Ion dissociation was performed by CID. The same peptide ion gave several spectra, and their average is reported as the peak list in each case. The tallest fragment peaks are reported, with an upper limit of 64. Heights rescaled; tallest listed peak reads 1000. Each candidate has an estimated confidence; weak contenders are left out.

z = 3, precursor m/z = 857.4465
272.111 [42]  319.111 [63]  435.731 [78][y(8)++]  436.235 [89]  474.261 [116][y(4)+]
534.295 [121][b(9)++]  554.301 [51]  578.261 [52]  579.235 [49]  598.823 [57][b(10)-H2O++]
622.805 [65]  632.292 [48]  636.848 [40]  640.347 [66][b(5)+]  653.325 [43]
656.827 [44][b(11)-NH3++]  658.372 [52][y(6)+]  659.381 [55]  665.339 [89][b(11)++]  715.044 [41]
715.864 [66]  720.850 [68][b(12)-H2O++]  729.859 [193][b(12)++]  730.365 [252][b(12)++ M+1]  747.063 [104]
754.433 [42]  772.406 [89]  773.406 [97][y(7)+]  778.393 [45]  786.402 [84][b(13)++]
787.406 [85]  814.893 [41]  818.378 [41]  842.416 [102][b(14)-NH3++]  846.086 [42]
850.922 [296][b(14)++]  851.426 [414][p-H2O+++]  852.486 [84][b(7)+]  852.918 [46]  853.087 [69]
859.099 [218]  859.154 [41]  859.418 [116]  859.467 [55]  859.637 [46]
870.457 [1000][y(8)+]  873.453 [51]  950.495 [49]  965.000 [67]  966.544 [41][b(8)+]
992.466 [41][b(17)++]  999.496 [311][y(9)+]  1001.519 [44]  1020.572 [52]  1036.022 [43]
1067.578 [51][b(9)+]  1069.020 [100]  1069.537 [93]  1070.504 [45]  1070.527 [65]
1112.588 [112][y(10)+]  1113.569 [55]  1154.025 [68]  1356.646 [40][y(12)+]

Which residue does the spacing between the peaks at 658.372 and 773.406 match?
The separation is 115.034, consistent with aspartate (D) at residue mass 115.027.

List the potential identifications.
WRPTVLVNTFDELEPDALAEVR, probability 99%